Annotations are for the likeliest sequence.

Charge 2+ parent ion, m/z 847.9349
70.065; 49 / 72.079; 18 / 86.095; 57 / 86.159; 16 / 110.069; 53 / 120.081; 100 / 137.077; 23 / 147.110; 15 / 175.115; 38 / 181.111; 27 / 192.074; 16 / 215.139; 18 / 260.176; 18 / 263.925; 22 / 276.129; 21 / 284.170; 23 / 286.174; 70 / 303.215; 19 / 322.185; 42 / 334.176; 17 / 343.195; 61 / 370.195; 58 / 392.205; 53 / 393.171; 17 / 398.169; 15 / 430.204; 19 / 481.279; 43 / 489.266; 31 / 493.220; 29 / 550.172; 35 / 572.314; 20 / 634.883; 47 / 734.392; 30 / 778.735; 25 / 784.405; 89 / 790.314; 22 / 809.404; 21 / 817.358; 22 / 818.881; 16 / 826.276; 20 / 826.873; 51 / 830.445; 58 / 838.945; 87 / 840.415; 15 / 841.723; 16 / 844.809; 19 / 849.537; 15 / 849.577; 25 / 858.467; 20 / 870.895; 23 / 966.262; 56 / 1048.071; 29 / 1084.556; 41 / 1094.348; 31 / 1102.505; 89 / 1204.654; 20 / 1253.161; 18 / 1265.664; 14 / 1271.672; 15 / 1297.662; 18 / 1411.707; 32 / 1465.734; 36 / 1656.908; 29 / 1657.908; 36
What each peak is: 70.065: Imm-P, 86.095: Imm-L/I, 175.115: y1, 838.945: precursor-H2O++
Proposed peptide: PGTTGGGGGGGRRGLGGAPR
Confidence: outside chance
Also possible: none found

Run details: Protease for the digest: trypsin. The fragmentation method was CID.